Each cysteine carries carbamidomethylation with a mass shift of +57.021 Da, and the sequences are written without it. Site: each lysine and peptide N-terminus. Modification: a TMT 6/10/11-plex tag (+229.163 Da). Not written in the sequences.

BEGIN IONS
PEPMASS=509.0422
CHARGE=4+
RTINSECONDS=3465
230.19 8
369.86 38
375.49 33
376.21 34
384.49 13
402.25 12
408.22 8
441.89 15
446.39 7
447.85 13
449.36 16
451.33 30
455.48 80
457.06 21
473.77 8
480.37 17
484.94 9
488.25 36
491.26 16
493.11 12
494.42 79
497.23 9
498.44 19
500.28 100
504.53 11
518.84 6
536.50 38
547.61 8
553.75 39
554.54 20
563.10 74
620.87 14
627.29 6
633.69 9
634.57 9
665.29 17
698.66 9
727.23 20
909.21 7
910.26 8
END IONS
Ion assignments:
* 500.28 = b9(3+)
* 455.48 = y5(2+)
* 563.10 = b6(2+)
* 536.50 = y2
* 376.21 = y1
* 375.49 = b5-H2O(2+) or b6(3+)
* 457.06 = b8(3+)
* 727.23 = y8(2+)
* 665.29 = y3
* 480.37 = b2
* 384.49 = b5(2+)
* 504.53 = prec-H2O(4+)
* 698.66 = y7(2+)
* 633.69 = y6(2+)
* 408.22 = b7(3+)
* 446.39 = y5-H2O(2+)
* 518.84 = y9(3+)
Proposed peptide: IHTGEKPFECK [tentative, 50%] / LHTGEKPFECK [tentative, 50%]
I/L variants: identical fragment masses.
Observed mass: 2032.140 Da

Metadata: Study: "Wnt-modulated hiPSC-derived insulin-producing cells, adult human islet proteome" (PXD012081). The sample derives from Homo sapiens. Conditions of this sample: run type: fraction series; material: hiPSC-derived pancreatic endocrine cells and adult pancreatic islets (mixed in TMT pool); extract: basic pH reversed-phase peptide fraction. Cleavage enzyme: trypsin. Tandem mass spectra were obtained on Orbitrap Fusion by means of CID fragmentation. The fragment scans are low resolution (about ±0.5 m/z).